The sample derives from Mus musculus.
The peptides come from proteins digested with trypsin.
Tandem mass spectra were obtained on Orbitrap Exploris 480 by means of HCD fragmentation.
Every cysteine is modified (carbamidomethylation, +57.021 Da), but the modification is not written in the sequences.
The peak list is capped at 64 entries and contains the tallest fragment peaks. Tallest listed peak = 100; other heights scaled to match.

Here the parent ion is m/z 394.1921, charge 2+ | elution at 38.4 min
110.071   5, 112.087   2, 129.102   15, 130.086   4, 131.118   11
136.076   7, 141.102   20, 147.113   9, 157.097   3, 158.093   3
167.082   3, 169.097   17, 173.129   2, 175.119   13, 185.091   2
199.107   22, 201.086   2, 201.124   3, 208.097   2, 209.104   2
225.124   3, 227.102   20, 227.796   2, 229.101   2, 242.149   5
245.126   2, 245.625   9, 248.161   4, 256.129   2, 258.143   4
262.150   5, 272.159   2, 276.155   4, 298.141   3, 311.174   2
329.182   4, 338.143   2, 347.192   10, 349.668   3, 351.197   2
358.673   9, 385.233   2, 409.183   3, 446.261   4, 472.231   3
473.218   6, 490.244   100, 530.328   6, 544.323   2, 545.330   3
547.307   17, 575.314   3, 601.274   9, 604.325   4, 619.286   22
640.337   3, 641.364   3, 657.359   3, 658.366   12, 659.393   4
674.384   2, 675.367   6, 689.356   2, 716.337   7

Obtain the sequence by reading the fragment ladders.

The neutral mass is 786.370 Da for the 2+ precursor at m/z 394.1921.

y ladder, read from the C-terminal end, beginning with water plus a proton (19.018):
y1 175.119: +156.101 = R
y2 262.150: +87.031 = S
y4 490.244: +228.094 = possibly D + L/I, or E + V, or M + P, or N + N
y5 619.286: +129.042 = E
y6 716.337: +97.051 = P
From the last y ion to the whole peptide (MH+): 71.04 = A

Series: b; read from: N-terminus; start: a proton (1.007):
b2 169.097: +168.090 = possibly A + P
b3 298.141: +129.044 = E

What the steps support is APE[228.094 Da]SR; they leave the rest open.

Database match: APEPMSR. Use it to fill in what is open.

228.094 Da is PM, whose residues add up to 228.093.
Its calculated mass is 786.369 Da, and the precursor gives 786.370.

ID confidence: fairly confident
What each peak is: y4 (490.244), int. PE-28 (199.107), y5 (619.286), a2 (141.102), int. PE (227.102), b2 (169.097), y1 (175.119), y5-18 (601.274), y6^2+ (358.673), y4^2+ (245.625), y6 (716.337), y4-17 (473.218), y2 (262.150), y6-18^2+ (349.668), y4-18 (472.231), b3 (298.141), y1-17 (158.093), int. PM (229.101), immonium R-17 (112.087), y2-17 (245.126)